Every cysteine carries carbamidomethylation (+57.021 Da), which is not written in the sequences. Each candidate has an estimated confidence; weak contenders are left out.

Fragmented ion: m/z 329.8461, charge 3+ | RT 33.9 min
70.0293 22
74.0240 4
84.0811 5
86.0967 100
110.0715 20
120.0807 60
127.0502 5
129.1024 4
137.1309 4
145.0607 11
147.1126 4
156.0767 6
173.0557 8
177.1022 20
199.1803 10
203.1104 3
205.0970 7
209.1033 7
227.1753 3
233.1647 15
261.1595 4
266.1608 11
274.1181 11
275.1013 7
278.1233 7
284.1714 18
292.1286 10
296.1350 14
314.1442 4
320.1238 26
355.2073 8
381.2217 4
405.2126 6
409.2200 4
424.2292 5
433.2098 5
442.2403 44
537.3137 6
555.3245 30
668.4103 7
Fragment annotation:
* 84.0811 = K-NH3 immonium
* 86.0967 = L/I immonium
* 110.0715 = H immonium
* 120.0807 = F immonium
* 129.1024 = y1-H2O
* 145.0607 = a2
* 147.1126 = y1
* 173.0557 = b2
* 177.1022 = internal GF-CO
* 199.1803 = internal IL-CO
* 205.0970 = internal GF
* 209.1033 = internal AH
* 227.1753 = internal IL
* 233.1647 = internal FI-CO
* 261.1595 = internal FI
* 266.1608 = y2-H2O
* 278.1233 = internal SAH-H2O
* 284.1714 = y2
* 292.1286 = a3
* 296.1350 = internal SAH
* 320.1238 = b3
* 355.2073 = y3
* 405.2126 = a4
* 409.2200 = internal LSAH
* 424.2292 = y4-H2O
* 433.2098 = b4
* 442.2403 = y4
* 537.3137 = y5-H2O
* 555.3245 = y5
* 668.4103 = y6
Peptide call: N[Deamidated]GFILSAHK (very high)
Mods: deamidation on N1
Monoisotopic mass: 986.5185 Da
Error: -2.1 ppm
Explained intensity: 87%
Bonds covered: 7 of 8
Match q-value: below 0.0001
Source protein: Methyltransferase (SMACR_07006, A0A8S8ZRQ7)
Protein positions: 105-113
Protein's organism: Sordaria macrospora

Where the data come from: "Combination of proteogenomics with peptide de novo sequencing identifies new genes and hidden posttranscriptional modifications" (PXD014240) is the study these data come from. The sample derives from Sordaria macrospora. Recorded for this sample: strain: R19027 (wild type); genotype: wild type; genome: PRJNA391581; material: mycelium; time: 7 days; medium: BMM liquid medium; method: trypsin digestion, pH 8. Enzyme: trypsin.